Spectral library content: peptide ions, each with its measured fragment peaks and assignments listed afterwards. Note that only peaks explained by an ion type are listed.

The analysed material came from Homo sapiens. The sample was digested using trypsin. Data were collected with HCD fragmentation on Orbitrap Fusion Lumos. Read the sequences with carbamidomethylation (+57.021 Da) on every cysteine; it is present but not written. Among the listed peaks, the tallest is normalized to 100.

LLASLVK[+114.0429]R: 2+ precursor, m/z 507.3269
productMz 158.094, ab 2, id y1-NH3
productMz 173.129, ab 2, id int SL-CO
productMz 175.119, ab 7, id y1
productMz 185.128, ab 3, id int LA
productMz 199.181, ab 57, id a2
productMz 201.123, ab 2, id int SL
productMz 227.176, ab 30, id b2
productMz 254.150, ab 3, id int LAS-H2O
productMz 272.161, ab 3, id int LAS
productMz 298.213, ab 3, id b3
productMz 358.726, ab 2, id y5^2
productMz 367.233, ab 2, id b4-H2O
productMz 385.245, ab 3, id b4
productMz 394.244, ab 2, id y6^2
productMz 400.230, ab 2, id y2-NH3
productMz 417.257, ab 7, id y2
productMz 441.784, ab 2, id y7-H2O^2
productMz 516.326, ab 17, id y3
productMz 629.409, ab 10, id y4
productMz 716.442, ab 36, id y5
productMz 769.463, ab 3, id y6-H2O
productMz 770.457, ab 3, id y6-NH3
productMz 787.478, ab 100, id y6
productMz 900.562, ab 10, id y7
Probability correct: 0.99